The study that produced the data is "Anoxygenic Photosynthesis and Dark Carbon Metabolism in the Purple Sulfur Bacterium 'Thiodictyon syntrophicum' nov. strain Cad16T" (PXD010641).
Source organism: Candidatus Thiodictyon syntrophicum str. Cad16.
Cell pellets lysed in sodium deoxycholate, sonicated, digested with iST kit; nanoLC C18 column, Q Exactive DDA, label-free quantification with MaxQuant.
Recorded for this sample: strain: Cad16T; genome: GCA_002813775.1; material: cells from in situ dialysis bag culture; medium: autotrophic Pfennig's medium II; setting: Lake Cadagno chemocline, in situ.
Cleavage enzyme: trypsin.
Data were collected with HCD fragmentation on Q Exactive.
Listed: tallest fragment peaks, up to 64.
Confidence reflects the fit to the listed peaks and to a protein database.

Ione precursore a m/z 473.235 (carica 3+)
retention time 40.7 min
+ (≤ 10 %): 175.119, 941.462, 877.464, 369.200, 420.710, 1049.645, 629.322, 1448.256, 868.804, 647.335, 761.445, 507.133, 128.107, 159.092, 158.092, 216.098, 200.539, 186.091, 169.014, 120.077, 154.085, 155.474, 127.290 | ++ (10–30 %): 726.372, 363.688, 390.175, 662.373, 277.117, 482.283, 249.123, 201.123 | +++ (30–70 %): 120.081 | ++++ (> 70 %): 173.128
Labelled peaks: y1 at 175.119 | y3 at 369.200 | y4 at 482.283 | y5 at 629.322 | y6 at 726.372 | y6++ at 363.688 | y7++ at 420.710 | y8 at 941.462 | b2 at 201.123 | y1-NH3 at 158.092 | y6-CH4SO at 662.373 | y8-CH4SO at 877.464 | a2 at 173.128 | int TN at 216.098 | int FE-CO at 249.123 | int FE at 277.117 | imm. F at 120.081
Proposed peptide: SLFETNPM[Oxidation]LGHR - 99%
Modifications: oxidation on M8; Monoisotopic mass: 1416.6820 Da; Intensity explained: 80%; Cleavages seen: 8 of 11; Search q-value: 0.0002; Protein's organism: Candidatus Thiodictyon; Precursor neutral mass: 1416.683 Da; Stretches of unproven order: S1-L2, F3-E4, G10-H11